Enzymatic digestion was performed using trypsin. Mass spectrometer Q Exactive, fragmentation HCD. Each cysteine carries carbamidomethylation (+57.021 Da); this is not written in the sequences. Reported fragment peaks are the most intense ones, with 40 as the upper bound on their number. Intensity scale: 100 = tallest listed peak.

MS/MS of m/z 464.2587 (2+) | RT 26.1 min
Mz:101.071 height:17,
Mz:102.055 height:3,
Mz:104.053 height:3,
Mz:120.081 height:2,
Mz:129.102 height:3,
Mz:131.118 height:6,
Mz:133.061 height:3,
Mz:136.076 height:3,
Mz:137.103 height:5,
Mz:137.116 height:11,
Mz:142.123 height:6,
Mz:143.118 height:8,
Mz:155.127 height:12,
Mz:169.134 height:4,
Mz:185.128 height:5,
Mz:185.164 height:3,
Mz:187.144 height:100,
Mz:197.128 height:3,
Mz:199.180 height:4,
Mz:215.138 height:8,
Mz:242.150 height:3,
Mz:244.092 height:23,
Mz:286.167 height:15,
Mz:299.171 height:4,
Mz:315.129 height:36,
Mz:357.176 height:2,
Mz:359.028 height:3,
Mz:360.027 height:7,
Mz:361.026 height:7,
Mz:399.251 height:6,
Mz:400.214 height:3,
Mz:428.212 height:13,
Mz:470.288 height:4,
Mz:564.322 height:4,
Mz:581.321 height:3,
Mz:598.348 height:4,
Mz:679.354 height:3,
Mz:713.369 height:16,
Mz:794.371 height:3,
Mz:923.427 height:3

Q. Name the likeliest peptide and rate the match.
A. TLDQAIMK[+8.0142]
Assignment confidence: 99%

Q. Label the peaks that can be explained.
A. 101.071 (Q immonium); 104.053 (M immonium); 137.116 (y1-H2O); 155.127 (y1); 185.128 (internal AI); 187.144 (a2); 197.128 (b2-H2O); 215.138 (b2); 244.092 (internal DQ); 286.167 (y2); 315.129 (internal DQA); 357.176 (internal LDQ); 399.251 (y3); 428.212 (internal LDQA); 470.288 (y4); 581.321 (y5-NH3); 598.348 (y5); 713.369 (y6)

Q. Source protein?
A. DNA repair protein RAD50 (RAD50, Q92878), residues 1127 to 1134.